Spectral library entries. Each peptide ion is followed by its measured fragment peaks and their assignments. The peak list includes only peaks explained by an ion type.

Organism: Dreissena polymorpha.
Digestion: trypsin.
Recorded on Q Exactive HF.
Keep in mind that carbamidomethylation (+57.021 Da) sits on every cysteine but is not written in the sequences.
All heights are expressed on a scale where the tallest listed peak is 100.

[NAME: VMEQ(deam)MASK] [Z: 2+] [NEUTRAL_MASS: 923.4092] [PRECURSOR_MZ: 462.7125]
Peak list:
72.081; 100.0 [imm(V)]
84.045; 3.3 [imm(E-H2O)]
84.081; 39.1 [imm(K-NH3)]
101.107; 2.6 [imm(K)]
102.056; 5.1 [imm(E)]
104.053; 28.0 [imm(M)]
129.102; 30.4 [y1-H2O]
130.086; 17.0 [y1-NH3]
147.113; 16.9 [y1]
203.121; 55.6 [a2]
231.118; 4.1 [b2]
234.145; 21.1 [y2]
305.182; 14.4 [y3]
372.125; 3.9 [internal-MEQ(deam)-H2O]
390.133; 15.6 [internal-MEQ(deam)]
436.222; 11.1 [y4]
565.262; 3.7 [y5]
676.300; 8.2 [y6-H2O]
694.306; 22.8 [y6]
825.342; 12.5 [y7]
Estimated probability: 0.99

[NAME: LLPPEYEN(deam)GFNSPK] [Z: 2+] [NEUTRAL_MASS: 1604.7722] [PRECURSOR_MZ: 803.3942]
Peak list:
120.081; 7.3 [imm(F)]
129.102; 23.4 [y1-H2O]
130.087; 4.3 [y1-NH3]
136.076; 11.2 [imm(Y)]
147.113; 8.5 [y1]
167.118; 2.3 [internal-PP-CO]
195.113; 5.3 [internal-PP]
199.108; 9.9 [internal-PE-CO]
199.180; 12.4 [a2]
226.155; 7.8 [y2-H2O]
227.102; 16.6 [internal-PE]
227.175; 7.3 [b2]
244.165; 34.2 [y2]
265.116; 1.7 [internal-EY-CO]
293.112; 1.5 [internal-EY]
324.154; 8.3 [internal-PPE]
331.196; 8.8 [y3]
390.166; 4.5 [internal-PEY]
445.240; 1.7 [y4]
487.219; 3.0 [internal-PPEY]
519.210; 2.0 [internal-PEYE]
592.309; 1.8 [y5]
616.259; 4.9 [internal-PPEYE]
632.780; 2.8 [y11-H2O++]
641.783; 26.3 [y11++]
649.332; 23.3 [y6]
681.306; 8.6 [y12-H2O++]
690.310; 100.0 [y12++]
731.285; 11.3 [internal-PPEYEN(deam)]
764.356; 15.9 [y7]
893.398; 10.8 [y8]
1056.466; 21.4 [y9]
1167.490; 1.8 [y10-H2O]
1185.504; 8.6 [y10]
1264.550; 1.7 [y11-H2O]
1282.556; 22.2 [y11]
1379.619; 8.8 [y12]
Estimated probability: 0.99